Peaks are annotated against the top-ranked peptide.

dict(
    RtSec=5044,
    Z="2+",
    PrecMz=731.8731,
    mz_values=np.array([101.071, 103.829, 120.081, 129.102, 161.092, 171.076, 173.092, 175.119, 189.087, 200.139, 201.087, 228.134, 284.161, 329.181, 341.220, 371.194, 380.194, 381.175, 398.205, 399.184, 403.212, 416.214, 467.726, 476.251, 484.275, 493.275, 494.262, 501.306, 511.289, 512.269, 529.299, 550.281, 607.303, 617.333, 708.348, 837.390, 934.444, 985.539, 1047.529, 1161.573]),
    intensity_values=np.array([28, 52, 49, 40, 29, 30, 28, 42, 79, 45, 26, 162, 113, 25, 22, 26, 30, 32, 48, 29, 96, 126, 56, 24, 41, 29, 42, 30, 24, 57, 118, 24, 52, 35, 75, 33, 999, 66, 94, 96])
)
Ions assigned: 934.444: y8, 228.134: int LN, 416.214: b4, 529.299: b5, 284.161: b3-H2O, 1161.573: y10, 403.212: y3, 1047.529: y9, 189.087: b2, 708.348: y6, 512.269: b5-NH3, 467.726: y8++, 607.303: y5, 120.081: imm F, 398.205: b4-H2O, 200.139: int LN-CO, 175.119: y1, 837.390: y7, 501.306: a5, 171.076: b2-H2O, 161.092: a2, 399.184: b4-NH3, 329.181: int TLN, 511.289: b5-H2O, 550.281: y4, 341.220: int LNL
Best match: STLNLPETGFPMR, probability 99%
Modified residues: none | Monoisotopic mass: 1461.7286 Da | Precursor error: +2.1 ppm | Bonds covered: 10 of 12 | Protein: Isoleucine--tRNA ligase (ileS, Q8XA49) | Protein positions: 6-18 | Organism: Escherichia coli | Neutral mass: 1461.732 Da

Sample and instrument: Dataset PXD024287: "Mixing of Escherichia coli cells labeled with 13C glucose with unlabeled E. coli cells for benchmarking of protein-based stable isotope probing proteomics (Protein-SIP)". The sample was obtained from Escherichia coli. Conditions of this sample: strain: K-12; material: cell pellet; medium: M9 minimal medium with glucose. Proteins were proteolysed with trypsin. Recorded with HCD fragmentation (instrument: Q Exactive Plus).